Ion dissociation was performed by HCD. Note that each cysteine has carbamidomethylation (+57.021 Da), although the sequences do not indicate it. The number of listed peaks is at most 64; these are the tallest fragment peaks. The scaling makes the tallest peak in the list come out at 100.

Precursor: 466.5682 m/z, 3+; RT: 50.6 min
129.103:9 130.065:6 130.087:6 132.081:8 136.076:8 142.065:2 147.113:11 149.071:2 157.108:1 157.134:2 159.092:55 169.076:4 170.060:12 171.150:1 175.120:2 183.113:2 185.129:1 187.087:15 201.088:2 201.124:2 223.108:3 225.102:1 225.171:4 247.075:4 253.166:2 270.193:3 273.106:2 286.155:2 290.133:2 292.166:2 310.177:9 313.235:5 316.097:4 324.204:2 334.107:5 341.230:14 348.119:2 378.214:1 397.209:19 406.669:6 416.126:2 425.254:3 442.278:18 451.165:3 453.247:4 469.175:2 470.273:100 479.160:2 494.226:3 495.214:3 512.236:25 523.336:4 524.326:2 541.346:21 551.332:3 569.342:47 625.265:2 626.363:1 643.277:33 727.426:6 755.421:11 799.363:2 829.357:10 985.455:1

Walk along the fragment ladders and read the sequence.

For the precursor at m/z 466.5682 in charge state 3+, the neutral mass is 1396.683 Da.

With water plus a proton (19.018) as the starting point, the y ladder from the C-terminus reads:
y1 147.113: +128.095 = K
y2 310.177: +163.064 = Y
y3 397.209: +87.032 = S
y4 512.236: +115.027 = D
y5 643.277: +131.041 = M
y6 829.357: +186.080 = W
From the end of the y ladder to the whole peptide (MH+): 568.33 = a gap of unknown composition

b ions read from the N-terminal end; the starting point is a proton (1.007):
b2 270.193: +269.186 = maybe L/I + R; order not shown
b3 341.230: +71.037 = A
b4 470.273: +129.043 = E
b5 569.342: +99.069 = V
b6 755.421: +186.079 = W

These singly charged ions give only part of the sequence: [gap 269.186]AEVWMDSYK.

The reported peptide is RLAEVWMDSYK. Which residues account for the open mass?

RL accounts for the 269.186 gap (calc. 269.185).
Its calculated mass is 1396.681 Da, and the precursor gives 1396.683.

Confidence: firm
What each peak is: 129.103 (y1-H2O) | 130.087 (y1-NH3) | 136.076 (imm Y) | 147.113 (y1) | 157.134 (int LA-CO) | 159.092 (imm W) | 185.129 (int LA) | 201.088 (int AE) | 247.075 (int MD) | 253.166 (b2-NH3) | 270.193 (b2) | 286.155 (int VW) | 292.166 (y2-H2O) | 310.177 (y2) | 313.235 (a3) | 316.097 (int MDS-H2O) | 324.204 (b3-NH3) | 334.107 (int MDS) | 341.230 (b3) | 378.214 (b6(2+)) | 397.209 (y3) | 406.669 (y6-NH3(2+)) | 442.278 (a4) | 453.247 (b4-NH3) | 470.273 (b4) | 494.226 (y4-H2O) | 495.214 (y4-NH3) | 512.236 (y4) | 541.346 (a5) | 551.332 (b5-H2O) | 569.342 (b5) | 625.265 (y5-H2O) | 643.277 (y5) | 727.426 (a6) | 755.421 (b6) | 829.357 (y6)